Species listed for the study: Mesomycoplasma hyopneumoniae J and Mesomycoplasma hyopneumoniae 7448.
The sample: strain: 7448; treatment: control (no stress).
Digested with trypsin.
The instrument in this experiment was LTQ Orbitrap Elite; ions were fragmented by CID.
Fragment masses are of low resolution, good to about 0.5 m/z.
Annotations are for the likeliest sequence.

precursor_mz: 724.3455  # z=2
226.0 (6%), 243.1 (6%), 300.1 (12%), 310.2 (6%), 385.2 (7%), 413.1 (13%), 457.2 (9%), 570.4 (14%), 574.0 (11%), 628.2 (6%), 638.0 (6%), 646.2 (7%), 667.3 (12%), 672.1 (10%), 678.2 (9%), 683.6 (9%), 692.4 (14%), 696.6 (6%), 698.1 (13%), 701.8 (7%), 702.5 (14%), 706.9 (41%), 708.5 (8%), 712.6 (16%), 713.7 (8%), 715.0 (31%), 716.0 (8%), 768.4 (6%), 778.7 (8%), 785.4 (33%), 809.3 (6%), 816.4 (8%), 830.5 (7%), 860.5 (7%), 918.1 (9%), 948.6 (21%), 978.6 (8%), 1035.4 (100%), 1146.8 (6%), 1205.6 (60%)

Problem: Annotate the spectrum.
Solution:
m/z 310.2: y2
m/z 457.2: y3
m/z 570.4: y4
m/z 785.4: y6
m/z 948.6: y7
m/z 1035.4: y8
m/z 1205.6: y10
m/z 667.3: y11²⁺
m/z 243.1: b2
m/z 300.1: b3
m/z 413.1: b4
m/z 768.4: y6-NH3
m/z 226.0: b2-NH3
m/z 646.2: b6-NH3
m/z 860.5: b8-H2O
m/z 385.2: a4
m/z 715.0: precursor-H2O²⁺

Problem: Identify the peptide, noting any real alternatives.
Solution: NQGISYSQLM[Oxidation]YK, 0.99

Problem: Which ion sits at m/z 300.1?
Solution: Ion b3 is the peak at m/z 300.1: the first 3 residues (NQG), charge 1+.

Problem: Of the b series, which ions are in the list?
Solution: b2, b3 and b4.

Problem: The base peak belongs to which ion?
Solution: Peak m/z 1035.4 -> y8: the last 8 residues (SYSQLMYK), charge 1+.

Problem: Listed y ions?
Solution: y2, y3, y4, y6, y7, y8, y10 and y11.